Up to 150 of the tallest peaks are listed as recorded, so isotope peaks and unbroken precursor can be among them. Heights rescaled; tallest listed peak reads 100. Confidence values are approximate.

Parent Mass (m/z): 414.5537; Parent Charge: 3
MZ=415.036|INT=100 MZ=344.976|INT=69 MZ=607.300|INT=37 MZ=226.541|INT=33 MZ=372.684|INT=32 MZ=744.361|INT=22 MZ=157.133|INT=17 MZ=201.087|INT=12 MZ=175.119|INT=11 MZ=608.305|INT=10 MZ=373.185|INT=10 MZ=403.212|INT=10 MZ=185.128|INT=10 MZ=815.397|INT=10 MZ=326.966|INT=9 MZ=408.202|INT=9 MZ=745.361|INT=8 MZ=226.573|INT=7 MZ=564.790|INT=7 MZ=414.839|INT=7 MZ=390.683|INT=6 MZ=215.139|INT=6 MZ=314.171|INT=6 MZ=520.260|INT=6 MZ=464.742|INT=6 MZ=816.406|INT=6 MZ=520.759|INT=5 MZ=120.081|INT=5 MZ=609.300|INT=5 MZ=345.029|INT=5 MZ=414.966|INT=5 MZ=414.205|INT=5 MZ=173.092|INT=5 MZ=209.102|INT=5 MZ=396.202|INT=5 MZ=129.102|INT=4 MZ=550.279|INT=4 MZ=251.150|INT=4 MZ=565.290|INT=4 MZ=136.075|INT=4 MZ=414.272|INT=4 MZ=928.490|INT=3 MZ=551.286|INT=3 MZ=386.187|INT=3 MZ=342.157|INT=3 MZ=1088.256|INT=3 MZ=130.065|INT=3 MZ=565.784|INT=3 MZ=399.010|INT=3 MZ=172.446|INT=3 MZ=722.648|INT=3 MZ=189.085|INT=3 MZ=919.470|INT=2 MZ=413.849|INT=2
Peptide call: LAELAHGFPMR
Assignment confidence: 99%
Precursor error: +0.5 ppm
Bonds covered: 8 of 10
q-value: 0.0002
Neutral mass: 1240.639 Da
Interpreted peaks:
120.081,imm F
157.133,a2
173.092,internal AE-CO
175.119,y1
185.128,b2
201.087,internal AE
209.102,internal AH
314.171,b3
342.157,internal HGF
372.684,y6²⁺
373.185,y6²⁺ M+1
386.187,y3-NH3
403.212,y3
408.202,y7²⁺
464.742,y8²⁺
520.260,y9-H2O²⁺
520.759,y9-H2O²⁺ M+1
550.279,y4
607.300,y5
608.305,y5 M+1
744.361,y6
745.361,y6 M+1
815.397,y7
816.406,y7 M+1

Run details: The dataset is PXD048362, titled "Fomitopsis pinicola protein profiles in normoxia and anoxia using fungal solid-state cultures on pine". The sample is from Fomitopsis pinicola. enzyme=trypsin. Data were collected on Orbitrap Exploris 480.